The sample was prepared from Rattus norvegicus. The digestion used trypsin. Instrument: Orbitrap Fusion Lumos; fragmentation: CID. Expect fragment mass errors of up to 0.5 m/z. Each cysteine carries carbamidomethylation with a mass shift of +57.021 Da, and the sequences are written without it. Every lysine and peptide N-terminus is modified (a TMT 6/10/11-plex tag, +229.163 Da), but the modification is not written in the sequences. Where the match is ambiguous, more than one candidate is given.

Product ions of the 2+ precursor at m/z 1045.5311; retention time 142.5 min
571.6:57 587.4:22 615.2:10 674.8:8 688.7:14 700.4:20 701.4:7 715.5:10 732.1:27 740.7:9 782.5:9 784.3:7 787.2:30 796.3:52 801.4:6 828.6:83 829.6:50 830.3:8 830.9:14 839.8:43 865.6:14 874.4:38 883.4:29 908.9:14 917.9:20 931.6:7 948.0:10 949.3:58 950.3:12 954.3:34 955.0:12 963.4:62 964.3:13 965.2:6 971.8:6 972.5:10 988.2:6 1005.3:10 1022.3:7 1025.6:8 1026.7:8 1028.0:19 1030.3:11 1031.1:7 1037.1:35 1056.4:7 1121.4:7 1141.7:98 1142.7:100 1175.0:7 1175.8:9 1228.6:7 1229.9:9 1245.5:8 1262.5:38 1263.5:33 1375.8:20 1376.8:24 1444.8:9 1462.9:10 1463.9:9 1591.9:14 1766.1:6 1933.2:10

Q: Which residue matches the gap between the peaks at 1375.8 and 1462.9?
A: The two peaks differ by 87.1; this matches serine (S), residue mass 87.0.

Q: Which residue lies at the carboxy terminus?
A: Residue: phenylalanine (F).

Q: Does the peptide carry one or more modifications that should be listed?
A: Modifications to report: none.

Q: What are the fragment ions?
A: {"587.4": "b1", "700.4": "b2", "701.4": "b2 M+1", "732.1": "b9^2", "828.6": "b3", "829.6": "b3 M+1", "949.3": "y8", "950.3": "y8 M+1", "1026.7": "b5", "1141.7": "b6", "1228.6": "b7", "1245.5": "y11-NH3", "1262.5": "y11", "1263.5": "y11 M+1", "1375.8": "b8", "1444.8": "b9-H2O", "1462.9": "b9", "1463.9": "b9 M+1"}

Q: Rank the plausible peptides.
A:
* KLQPTDSFSQSSCF 99%

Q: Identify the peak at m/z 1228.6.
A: The ion observed at m/z 1228.6 is b7. It represents the first 7 residues (KLQPTDS), charge 1+.